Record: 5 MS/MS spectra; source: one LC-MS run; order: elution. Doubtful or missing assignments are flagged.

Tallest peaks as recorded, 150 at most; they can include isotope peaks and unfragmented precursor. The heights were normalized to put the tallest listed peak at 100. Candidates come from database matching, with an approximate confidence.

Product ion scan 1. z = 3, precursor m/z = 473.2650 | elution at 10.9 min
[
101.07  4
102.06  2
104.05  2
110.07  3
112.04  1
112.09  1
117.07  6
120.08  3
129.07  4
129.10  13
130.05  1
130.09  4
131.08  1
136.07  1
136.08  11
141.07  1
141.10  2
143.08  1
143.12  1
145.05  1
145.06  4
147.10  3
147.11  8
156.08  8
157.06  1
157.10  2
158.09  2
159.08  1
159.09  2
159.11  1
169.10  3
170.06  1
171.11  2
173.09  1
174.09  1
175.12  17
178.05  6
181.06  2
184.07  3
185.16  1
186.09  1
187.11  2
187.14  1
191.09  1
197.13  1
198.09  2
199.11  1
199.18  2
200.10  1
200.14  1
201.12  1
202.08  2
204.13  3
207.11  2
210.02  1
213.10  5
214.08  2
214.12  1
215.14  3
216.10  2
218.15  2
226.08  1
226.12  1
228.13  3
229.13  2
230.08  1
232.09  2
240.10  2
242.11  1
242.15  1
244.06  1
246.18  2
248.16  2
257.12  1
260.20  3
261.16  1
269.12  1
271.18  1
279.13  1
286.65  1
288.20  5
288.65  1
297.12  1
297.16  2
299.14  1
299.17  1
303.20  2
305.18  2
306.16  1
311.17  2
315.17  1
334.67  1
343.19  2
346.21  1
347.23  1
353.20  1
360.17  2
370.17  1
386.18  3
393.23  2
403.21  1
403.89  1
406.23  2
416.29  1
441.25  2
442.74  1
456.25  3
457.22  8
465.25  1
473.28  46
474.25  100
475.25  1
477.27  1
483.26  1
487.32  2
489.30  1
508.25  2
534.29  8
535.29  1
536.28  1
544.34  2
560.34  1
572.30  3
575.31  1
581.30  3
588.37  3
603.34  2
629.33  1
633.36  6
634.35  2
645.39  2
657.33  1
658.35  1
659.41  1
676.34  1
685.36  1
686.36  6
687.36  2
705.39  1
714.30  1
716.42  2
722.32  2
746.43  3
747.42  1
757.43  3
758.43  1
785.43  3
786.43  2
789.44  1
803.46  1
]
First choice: RLGNSTGVVGATSAK, 0.99
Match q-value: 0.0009
Observed mass: 1416.773 Da
Fragment assignments: [(112.09, "imm R-NH3"), (129.10, "y1-H2O"), (130.09, "y1-NH3"), (147.11, "y1"), (200.14, "y2-H2O"), (201.12, "y2-NH3"), (218.15, "y2"), (305.18, "y3"), (306.16, "b6-H2O^2"), (315.17, "b6^2"), (334.67, "b7-H2O^2"), (406.23, "y4"), (441.25, "b4"), (442.74, "b9^2"), (477.27, "y5"), (534.29, "y6"), (535.29, "y6+i"), (629.33, "b6"), (633.36, "y7"), (686.36, "b7"), (687.36, "b7+i"), (757.43, "a8"), (758.43, "a8+i"), (785.43, "b8"), (789.44, "y9")]

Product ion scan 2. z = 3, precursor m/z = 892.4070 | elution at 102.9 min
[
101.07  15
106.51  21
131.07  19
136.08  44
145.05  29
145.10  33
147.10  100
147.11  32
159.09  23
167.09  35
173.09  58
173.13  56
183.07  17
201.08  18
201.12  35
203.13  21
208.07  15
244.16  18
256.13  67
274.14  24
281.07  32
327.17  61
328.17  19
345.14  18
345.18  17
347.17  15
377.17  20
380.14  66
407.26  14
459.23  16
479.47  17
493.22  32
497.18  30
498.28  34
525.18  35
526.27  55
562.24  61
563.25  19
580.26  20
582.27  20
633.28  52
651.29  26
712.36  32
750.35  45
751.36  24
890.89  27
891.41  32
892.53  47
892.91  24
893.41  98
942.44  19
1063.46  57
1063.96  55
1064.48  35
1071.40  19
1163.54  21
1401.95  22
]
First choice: none found
Observed mass: 2674.199 Da

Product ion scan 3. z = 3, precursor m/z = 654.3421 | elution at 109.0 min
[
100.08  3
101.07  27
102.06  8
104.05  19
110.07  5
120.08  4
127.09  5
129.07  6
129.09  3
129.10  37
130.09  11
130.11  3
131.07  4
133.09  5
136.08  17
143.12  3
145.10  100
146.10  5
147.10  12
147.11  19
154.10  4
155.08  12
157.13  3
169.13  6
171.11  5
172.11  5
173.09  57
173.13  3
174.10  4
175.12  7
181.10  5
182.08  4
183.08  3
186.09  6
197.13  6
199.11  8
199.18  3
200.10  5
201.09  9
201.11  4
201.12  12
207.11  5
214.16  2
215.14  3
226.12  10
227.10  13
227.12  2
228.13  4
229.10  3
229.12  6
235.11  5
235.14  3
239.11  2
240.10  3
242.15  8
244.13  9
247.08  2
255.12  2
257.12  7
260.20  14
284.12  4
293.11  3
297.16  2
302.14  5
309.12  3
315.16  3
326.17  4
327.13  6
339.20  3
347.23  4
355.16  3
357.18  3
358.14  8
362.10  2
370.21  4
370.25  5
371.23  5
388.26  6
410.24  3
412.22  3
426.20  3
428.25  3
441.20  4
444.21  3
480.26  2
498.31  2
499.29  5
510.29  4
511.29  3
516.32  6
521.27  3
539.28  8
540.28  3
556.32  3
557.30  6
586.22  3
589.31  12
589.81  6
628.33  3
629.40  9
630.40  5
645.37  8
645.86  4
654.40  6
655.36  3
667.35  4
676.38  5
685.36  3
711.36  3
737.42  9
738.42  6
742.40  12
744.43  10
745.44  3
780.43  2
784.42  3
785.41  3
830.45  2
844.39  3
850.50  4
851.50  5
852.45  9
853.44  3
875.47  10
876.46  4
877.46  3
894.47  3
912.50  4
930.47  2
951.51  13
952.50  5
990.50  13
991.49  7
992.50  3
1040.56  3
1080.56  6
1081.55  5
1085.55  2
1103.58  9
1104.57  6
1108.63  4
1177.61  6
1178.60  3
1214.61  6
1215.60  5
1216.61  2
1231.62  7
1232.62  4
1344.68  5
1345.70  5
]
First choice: TAEADKLQLDMDIQQLK via the M+1 peak, 0.99
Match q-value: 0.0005
Protein's organism: Chlamydomonas reinhardtii
Observed mass: 1960.004 Da (M+1 peak)
Fragment assignments: [(101.07, "imm Q"), (102.06, "imm E"), (104.05, "imm M"), (129.10, "y1-H2O"), (130.09, "y1-NH3"), (130.11, "y1-H2O+i"), (145.10, "a2"), (146.10, "a2+i"), (147.11, "y1"), (155.08, "b2-H2O"), (173.09, "b2"), (174.10, "b2+i"), (260.20, "y2"), (284.12, "b3-H2O"), (302.14, "b3"), (315.16, "internal ADK"), (355.16, "b4-H2O"), (357.18, "internal QLD"), (362.10, "internal DMD"), (370.21, "internal IQQ"), (370.25, "y3-H2O"), (371.23, "y3-NH3"), (388.26, "y3"), (428.25, "internal ADKL"), (444.21, "internal EADK"), (498.31, "y4-H2O"), (499.29, "y4-NH3"), (516.32, "y4"), (629.40, "y5"), (711.36, "b7-H2O"), (744.43, "y6"), (875.47, "y7"), (876.46, "y7+i"), (894.47, "y15^2"), (952.50, "b9-H2O"), (990.50, "y8"), (991.49, "y8+i"), (992.50, "y8+2i"), (1085.55, "b10"), (1103.58, "y9"), (1214.61, "y10-NH3"), (1215.60, "y10-NH3+i"), (1216.61, "y10-NH3+2i")]

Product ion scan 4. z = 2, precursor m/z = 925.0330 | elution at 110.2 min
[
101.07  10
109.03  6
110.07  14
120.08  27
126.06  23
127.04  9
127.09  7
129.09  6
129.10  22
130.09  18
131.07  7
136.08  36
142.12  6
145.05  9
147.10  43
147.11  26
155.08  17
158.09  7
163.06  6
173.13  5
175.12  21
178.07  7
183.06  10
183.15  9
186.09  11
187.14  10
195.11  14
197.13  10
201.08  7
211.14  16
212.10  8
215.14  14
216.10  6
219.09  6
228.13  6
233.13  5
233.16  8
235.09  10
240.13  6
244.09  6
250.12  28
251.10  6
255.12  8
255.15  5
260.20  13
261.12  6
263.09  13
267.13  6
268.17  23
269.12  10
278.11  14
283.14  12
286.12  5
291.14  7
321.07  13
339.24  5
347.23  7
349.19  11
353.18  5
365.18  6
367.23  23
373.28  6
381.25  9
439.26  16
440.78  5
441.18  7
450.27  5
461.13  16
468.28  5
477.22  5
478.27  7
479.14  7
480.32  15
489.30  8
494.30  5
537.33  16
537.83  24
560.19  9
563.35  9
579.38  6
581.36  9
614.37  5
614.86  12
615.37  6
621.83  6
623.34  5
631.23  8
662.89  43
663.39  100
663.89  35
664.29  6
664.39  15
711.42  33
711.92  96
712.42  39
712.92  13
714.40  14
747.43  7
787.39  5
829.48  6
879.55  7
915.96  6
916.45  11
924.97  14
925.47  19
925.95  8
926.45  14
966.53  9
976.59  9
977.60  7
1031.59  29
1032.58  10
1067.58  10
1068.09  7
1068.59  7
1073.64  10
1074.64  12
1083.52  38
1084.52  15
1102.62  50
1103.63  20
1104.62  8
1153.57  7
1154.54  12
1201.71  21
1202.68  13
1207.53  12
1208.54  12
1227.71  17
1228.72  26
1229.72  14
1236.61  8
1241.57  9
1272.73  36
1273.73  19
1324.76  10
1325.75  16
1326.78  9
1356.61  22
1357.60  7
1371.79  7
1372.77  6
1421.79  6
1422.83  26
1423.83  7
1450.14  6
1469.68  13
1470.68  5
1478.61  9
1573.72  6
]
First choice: GQIGAPPPGPPPPVVAQLR via the M+1 peak, 0.85
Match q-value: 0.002
Protein's organism: Chlamydomonas reinhardtii
Observed mass: 1848.051 Da (M+1 peak)
Fragment assignments: [(101.07, "imm Q"), (158.09, "a2"), (175.12, "y1"), (186.09, "b2"), (537.33, "y10^2"), (537.83, "y10^2+i"), (614.37, "y12^2"), (614.86, "y12^2+i"), (615.37, "y12^2+2i"), (662.89, "y13^2"), (663.39, "y13^2+i"), (663.89, "y13^2+2i"), (664.39, "y13^2+3i"), (711.42, "y14^2"), (711.92, "y14^2+i"), (712.42, "y14^2+2i"), (712.92, "y14^2+3i"), (879.55, "y8"), (976.59, "y9"), (977.60, "y9+i"), (1073.64, "y10"), (1074.64, "y10+i"), (1227.71, "y12"), (1228.72, "y12+i"), (1229.72, "y12+2i"), (1324.76, "y13")]

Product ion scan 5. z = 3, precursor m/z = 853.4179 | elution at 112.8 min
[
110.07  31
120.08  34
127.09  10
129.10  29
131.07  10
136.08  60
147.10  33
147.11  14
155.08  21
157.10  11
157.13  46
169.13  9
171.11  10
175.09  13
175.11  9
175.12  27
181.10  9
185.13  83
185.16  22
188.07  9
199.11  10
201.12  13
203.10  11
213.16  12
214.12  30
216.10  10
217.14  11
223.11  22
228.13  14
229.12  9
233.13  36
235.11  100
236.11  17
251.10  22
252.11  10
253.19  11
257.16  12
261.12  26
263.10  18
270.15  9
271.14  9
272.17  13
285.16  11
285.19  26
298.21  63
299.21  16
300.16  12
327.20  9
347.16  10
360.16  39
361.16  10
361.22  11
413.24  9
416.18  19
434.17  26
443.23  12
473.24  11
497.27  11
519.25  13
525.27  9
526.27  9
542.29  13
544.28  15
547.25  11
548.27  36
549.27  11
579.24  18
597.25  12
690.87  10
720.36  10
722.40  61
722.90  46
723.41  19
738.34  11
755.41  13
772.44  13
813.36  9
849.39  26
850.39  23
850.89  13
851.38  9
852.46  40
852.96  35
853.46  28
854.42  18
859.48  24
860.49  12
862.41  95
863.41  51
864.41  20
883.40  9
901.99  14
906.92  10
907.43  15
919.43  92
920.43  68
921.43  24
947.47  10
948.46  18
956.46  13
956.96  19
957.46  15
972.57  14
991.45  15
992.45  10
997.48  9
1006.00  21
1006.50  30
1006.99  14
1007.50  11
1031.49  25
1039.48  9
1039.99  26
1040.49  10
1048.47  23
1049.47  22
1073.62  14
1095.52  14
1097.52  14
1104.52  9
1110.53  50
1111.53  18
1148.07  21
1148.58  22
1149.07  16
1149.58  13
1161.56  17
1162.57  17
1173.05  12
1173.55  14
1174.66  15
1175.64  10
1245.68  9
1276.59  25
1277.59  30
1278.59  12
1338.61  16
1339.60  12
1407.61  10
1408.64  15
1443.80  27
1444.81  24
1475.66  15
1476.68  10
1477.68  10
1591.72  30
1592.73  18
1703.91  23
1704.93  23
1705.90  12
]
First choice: DFGGGIVVISHHNEFVSALC(+57.02)NER via the M+1 peak, 0.99
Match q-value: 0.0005
Protein's organism: Chlamydomonas reinhardtii
Observed mass: 2557.232 Da (M+1 peak)
Fragment assignments: [(110.07, "imm H"), (120.08, "imm F"), (175.12, "y1"), (228.13, "internal GGI"), (235.11, "a2"), (236.11, "a2+i"), (263.10, "b2"), (285.16, "internal GGGI"), (327.20, "internal GGIV"), (434.17, "b5"), (519.25, "a6"), (547.25, "b6"), (548.27, "y9^2"), (738.34, "y12^2"), (849.39, "y7"), (850.39, "y7+i"), (906.92, "y15^2"), (907.43, "y15^2+i"), (947.47, "y16-H2O^2"), (948.46, "y8"), (956.46, "y16^2"), (956.96, "y16^2+i"), (957.46, "y16^2+2i"), (997.48, "y17-NH3^2"), (1006.00, "y17^2"), (1006.50, "y17^2+i"), (1006.99, "y17^2+2i"), (1007.50, "y17^2+3i"), (1095.52, "y9"), (1148.07, "y21^2"), (1338.61, "y11"), (1475.66, "y12")]

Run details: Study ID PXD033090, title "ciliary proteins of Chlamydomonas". This sample is of Chlamydomonas reinhardtii origin. The study asks how different transition zone proteins control the protein composition of cilia in Chlamydomonas reinhardtii. Cilia were isolated from wild type and three transition zone mutants (tctn1, cep290, nphp4) and profiled by label-free proteomics. Sample details: strain: 21gr (CC-1690, mt+); genotype: wild type; material: cilia. The peptides result from digestion with trypsin. The peptide ions were fragmented by HCD; the mass spectrometer was Q Exactive HF.